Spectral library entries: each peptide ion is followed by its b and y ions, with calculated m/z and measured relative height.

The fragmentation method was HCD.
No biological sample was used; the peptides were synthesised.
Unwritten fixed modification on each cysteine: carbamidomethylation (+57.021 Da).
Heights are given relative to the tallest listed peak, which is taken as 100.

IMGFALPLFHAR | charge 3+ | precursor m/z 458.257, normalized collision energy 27
(740.420, 100%) [y6]
(370.714, 35%) [y6^2+]
(530.283, 11%) [y4]
(245.132, 8%) [b2]
(853.504, 8%) [y7]
(924.541, 8%) [y8]
(427.256, 7%) [y7^2+]
(643.367, 6%) [y5]
(564.819, 6%) [y10^2+]
(383.215, 6%) [y3]
(302.153, 3%) [b3]
(520.259, 2%) [b5]
(462.774, 2%) [y8^2+]
(246.156, 2%) [y2]
(175.119, 2%) [y1]
(630.340, 2%) [y11^2+]
(633.343, 1%) [b6]
(536.309, 1%) [y9^2+]
(265.645, 1%) [y4^2+]
(1128.631, 1%) [y10]
(192.111, 1%) [y3^2+]
(322.187, 1%) [y5^2+]
(1071.610, 1%) [y9]
(730.396, 1%) [b7]
(449.222, 1%) [b4]

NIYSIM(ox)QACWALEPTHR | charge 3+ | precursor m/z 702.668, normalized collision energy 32
(510.278, 100%) [y4]
(228.134, 43%) [b2]
(639.321, 42%) [y5]
(823.442, 41%) [y7]
(752.405, 41%) [y6]
(1169.552, 32%) [y9]
(939.935, 28%) [y15^2+]
(1009.521, 26%) [y8]
(758.345, 21%) [y12^2+]
(175.119, 18%) [y1]
(1240.589, 17%) [y10]
(858.403, 14%) [y14^2+]
(1368.648, 10%) [y11]
(391.198, 9%) [b3]
(814.887, 9%) [y13^2+]
(312.178, 6%) [y2]
(413.226, 5%) [y3]
(255.643, 5%) [y4^2+]
(937.445, 4%) [b8]
(585.280, 2%) [y9^2+]
(684.828, 2%) [y11^2+]
(412.225, 2%) [y7^2+]
(505.264, 2%) [y8^2+]

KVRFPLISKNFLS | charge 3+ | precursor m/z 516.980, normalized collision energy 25
(371.242, 100%) [b6^2+]
(427.784, 90%) [b7^2+]
(722.445, 84%) [b12^2+]
(695.372, 66%) [y6]
(106.050, 62%) [y1]
(665.903, 61%) [b11^2+]
(808.456, 45%) [y7]
(710.919, 36%) [y12^2+]
(219.134, 21%) [y2]
(741.477, 21%) [b6]
(661.385, 19%) [y11^2+]
(592.369, 19%) [b10^2+]
(535.348, 13%) [b9^2+]
(314.700, 10%) [b5^2+]
(404.732, 10%) [y7^2+]
(608.340, 7%) [y5]
(471.300, 7%) [b8^2+]
(921.540, 5%) [y8]